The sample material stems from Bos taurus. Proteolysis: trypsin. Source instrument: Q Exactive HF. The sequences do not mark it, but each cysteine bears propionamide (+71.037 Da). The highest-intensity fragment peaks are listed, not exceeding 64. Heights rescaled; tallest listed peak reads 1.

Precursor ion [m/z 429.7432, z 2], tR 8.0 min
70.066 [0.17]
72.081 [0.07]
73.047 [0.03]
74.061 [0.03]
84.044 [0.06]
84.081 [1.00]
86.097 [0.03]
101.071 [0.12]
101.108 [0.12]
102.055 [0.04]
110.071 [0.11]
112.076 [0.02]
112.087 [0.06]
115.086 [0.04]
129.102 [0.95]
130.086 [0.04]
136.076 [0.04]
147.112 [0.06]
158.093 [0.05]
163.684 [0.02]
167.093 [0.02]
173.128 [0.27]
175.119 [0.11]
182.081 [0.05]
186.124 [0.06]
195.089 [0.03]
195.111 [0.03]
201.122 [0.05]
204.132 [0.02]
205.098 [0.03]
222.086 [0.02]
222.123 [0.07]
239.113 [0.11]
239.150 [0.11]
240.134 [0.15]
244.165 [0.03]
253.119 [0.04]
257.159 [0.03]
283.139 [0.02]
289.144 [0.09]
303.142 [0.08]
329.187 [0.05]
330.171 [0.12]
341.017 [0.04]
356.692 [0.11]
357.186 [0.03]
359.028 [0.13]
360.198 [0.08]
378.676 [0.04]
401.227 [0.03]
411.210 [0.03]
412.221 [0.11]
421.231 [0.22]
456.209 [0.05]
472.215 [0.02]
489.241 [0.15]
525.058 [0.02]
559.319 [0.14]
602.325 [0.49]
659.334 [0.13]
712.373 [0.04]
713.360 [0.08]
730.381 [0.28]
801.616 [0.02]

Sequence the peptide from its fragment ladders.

The uncharged mass of the precursor at m/z 429.7432 (2+) is 857.472 Da.

y ions read from the C-terminal end; the starting point is water plus a proton (19.018):
y1 175.119: +156.101 = R
y3 360.198: +185.079 = a gap (could be A + N, or G + Q, in either order)
y4 489.241: +129.043 = E
y5 602.325: +113.084 = L/I
y6 730.381: +128.056 = Q
Between the last y ion and the whole peptide (MH+): 128.10 = K

Partial sequence: KQLE[185.079]R. L is written for L/I.

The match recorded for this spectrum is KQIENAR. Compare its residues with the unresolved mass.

185.079 = NA (calculated 185.080)
Whole peptide: calculated 857.472 Da, measured 857.472.

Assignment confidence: 0.99
Interpreted peaks: y1 175.12 | y3 360.20 | y4 489.24 | y5 602.33 | y6 730.38 | b2 257.16 | y1-17 158.09 | y4-17 472.22 | y6-18 712.37 | y6-17 713.36 | y6-18^2 356.69 | b2-18 239.15 | b2-17 240.13 | a1 101.11 | precursor-17^2 421.23 | E-18 immonium 84.04 | K-17 immonium 84.08 | L/I immonium 86.10 | Q immonium 101.07 | E immonium 102.06 | R-17 immonium 112.09